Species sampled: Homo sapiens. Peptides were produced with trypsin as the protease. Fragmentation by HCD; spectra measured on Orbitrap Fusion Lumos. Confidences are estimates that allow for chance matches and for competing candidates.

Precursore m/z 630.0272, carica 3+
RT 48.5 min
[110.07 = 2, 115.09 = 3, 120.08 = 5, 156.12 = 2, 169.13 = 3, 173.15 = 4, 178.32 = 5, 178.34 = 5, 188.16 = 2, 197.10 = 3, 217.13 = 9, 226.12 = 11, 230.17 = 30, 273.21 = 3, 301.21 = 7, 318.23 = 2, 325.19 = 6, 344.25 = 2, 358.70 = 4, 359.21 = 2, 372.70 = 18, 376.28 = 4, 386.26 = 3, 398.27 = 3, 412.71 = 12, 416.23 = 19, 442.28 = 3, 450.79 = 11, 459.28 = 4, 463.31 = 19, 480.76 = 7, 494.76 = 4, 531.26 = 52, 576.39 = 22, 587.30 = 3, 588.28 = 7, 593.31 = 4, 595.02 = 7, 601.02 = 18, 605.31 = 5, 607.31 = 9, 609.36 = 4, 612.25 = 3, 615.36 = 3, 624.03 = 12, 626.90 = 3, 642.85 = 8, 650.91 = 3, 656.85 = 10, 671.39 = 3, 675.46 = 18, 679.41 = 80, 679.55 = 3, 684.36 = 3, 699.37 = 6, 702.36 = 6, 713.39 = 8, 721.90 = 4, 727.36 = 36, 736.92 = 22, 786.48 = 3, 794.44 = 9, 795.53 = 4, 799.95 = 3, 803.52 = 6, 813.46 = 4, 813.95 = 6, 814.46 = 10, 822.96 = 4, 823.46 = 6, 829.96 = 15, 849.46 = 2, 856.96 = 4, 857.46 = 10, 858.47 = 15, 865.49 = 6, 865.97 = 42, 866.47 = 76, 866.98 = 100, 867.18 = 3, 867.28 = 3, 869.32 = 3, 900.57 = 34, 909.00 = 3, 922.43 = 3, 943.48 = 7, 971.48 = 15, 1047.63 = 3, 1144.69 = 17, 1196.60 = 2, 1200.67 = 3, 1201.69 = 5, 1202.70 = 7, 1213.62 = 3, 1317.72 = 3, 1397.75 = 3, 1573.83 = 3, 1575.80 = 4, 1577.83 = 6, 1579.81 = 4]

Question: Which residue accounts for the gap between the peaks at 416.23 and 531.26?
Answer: The spacing of 115.03 matches aspartate (D), whose residue mass is 115.03.

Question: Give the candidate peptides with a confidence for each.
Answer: (+229.16)-ADDGRPFPQVIK(+229.16)S
Assignment confidence: 0.99
Also possible: none

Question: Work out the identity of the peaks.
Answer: {"679.41": "y(10) 2+", "531.26": "b(3)", "727.36": "b(5)-NH3", "900.57": "y(6)", "230.17": "cleaved tag", "736.92": "y(11) 2+", "576.39": "y(3)", "463.31": "y(2)", "416.23": "b(2)", "372.70": "b(5) 2+", "675.46": "y(4)", "1144.69": "y(8)", "971.48": "b(7)-NH3", "412.71": "b(6)-NH3 2+", "624.03": "precursor-H2O 3+", "450.79": "y(6) 2+", "226.12": "int(PQ)", "656.85": "b(10) 2+", "607.31": "b(9) 2+", "794.44": "y(12) 2+", "713.39": "b(11) 2+", "588.28": "b(4)", "301.21": "b(1)", "325.19": "int(PQV)", "803.52": "y(5)", "120.08": "F immonium", "494.76": "b(7) 2+", "795.53": "int(PQVIK(+229.16))", "1213.62": "b(9)", "273.21": "a(1)", "442.28": "y(6)-NH3 2+", "650.91": "y(9) 2+"}